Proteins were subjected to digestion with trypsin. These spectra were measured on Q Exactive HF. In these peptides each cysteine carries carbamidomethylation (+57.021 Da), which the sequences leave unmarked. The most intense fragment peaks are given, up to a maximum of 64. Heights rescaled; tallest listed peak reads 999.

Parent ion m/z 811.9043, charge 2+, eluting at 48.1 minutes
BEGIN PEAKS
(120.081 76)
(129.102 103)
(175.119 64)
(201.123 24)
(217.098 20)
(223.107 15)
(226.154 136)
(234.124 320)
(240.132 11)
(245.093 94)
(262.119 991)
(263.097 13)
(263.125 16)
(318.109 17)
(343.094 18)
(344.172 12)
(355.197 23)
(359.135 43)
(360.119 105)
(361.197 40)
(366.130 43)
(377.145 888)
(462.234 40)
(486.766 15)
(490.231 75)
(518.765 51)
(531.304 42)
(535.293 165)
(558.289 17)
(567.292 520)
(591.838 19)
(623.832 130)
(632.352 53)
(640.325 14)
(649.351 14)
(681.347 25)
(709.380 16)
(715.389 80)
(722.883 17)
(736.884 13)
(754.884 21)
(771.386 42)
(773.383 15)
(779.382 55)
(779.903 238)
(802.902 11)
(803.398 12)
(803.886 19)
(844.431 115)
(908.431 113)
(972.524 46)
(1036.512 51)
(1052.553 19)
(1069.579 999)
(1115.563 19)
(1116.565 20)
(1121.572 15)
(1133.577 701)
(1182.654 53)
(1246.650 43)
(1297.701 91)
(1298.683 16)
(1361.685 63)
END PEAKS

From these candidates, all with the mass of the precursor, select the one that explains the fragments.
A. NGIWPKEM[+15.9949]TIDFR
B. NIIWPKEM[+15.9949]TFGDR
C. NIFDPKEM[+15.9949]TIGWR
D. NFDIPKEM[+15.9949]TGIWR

Which one? D, NFDIPKEM[+15.9949]TGIWR. The counts of b and y ions that match are 2 for A, 2 for B, 14 for C and 19 for D.

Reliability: 99%
Fragment matches:
y9-CH4SO	1069.579
b2	262.119
b3	377.145
y9	1133.577
y9^2	567.292
a2	234.124
precursor-CH4SO^2	779.903
y9-CH4SO^2	535.293
internal PK	226.154
y10^2	623.832
b7	844.431
y7	908.431
b3-NH3	360.119
b2-NH3	245.093
y6-CH4SO	715.389
immonium F	120.081
b4	490.231
y1	175.119
y11	1361.685
y6	779.382
y5	632.352
y8	1036.512
y8^2	518.765
y8-CH4SO	972.524
b3-H2O	359.135
y10	1246.650
y4	531.304
a4	462.234
y2	361.197
y11^2	681.347
internal PKE	355.197
y12^2	754.884
y9-NH3	1116.565
y10-CH4SO^2	591.838
y9-H2O	1115.563
y12-CH4SO^2	722.883
y9-H2O^2	558.289
y8-CH4SO^2	486.766
y11-CH4SO^2	649.351
precursor-NH3^2	803.398
y2-NH3	344.172
precursor-H2O^2	802.902